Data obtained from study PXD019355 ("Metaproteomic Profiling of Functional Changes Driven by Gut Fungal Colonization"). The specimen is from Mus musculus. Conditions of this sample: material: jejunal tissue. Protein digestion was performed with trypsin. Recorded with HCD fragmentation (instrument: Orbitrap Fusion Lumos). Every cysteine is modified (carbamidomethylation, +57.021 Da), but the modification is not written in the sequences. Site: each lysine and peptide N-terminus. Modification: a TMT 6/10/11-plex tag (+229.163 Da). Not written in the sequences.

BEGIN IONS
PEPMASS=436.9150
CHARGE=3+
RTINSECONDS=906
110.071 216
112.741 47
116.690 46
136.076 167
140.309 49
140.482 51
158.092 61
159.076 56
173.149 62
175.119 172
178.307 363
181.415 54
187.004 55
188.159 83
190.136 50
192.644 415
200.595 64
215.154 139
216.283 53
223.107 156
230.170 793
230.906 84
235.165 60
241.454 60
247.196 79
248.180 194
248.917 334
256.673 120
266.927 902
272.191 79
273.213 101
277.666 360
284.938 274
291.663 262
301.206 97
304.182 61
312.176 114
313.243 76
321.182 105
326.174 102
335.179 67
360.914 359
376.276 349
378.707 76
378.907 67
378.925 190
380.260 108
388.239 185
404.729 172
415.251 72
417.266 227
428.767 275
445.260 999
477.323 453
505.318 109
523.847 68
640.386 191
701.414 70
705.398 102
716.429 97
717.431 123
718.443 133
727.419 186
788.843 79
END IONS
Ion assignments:
- 376.276: y1 +K
- 477.323: y2 +T
- 640.386: y3 +Y
- 727.419: y4 +S
- 301.206: b1 +A
- 388.239: b2 +S
- 445.260: b3 +G
- 291.663: b4^2+ +H
- 335.179: b5^2+ +S
- 326.174: b5-18^2+
- 273.213: a1
- 417.266: a3
- 110.071: imm. H
- 136.076: imm. Y
- 230.170: cleaved tag
Sequence: ASGHSYTK
How sure: 99%
Molecular formula: C52[13C]8H95N13[15N]2O17; Calculated monoisotopic mass: 1307.7239 Da; Bond coverage: 7 of 7; From protein: Carboxypeptidase B (Cpb1, B2RS76); Protein positions: 109-116; Neutral mass: 1307.723 Da